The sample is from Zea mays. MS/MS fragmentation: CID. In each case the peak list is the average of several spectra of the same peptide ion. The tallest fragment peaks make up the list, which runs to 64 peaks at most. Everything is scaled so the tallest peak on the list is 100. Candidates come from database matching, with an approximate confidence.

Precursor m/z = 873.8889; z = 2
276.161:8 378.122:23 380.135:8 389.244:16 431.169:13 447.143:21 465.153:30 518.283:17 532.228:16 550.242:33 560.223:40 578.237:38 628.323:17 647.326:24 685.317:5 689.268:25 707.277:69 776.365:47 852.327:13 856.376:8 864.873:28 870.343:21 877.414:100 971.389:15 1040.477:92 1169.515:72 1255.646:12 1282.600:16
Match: FDDSLEYTEEELTR (prob. 0.98)
Formula: C75H111N17O31
Calculated mass: 1745.7632 Da
Order taken from the database: F1-D3, T13-R14
What each peak is: {"y(2)": 276.161, "y(3)": 389.244, "y(4)": 518.283, "y(5)": 647.326, "y(6)": 776.365, "y(7)": 877.414, "y(8)": 1040.477, "y(9)": 1169.515, "y(10)": 1282.600, "y(11)++": 685.317, "b(3)": 378.122, "b(4)": 465.153, "b(5)": 578.237, "b(6)": 707.277, "b(7)": 870.343, "b(8)": 971.389, "b(4)-H2O": 447.143, "b(5)-H2O": 560.223, "b(6)-H2O": 689.268, "b(7)-H2O": 852.327, "a(5)": 550.242, "precursor-H2O++": 864.873, "internal DDSL": 431.169}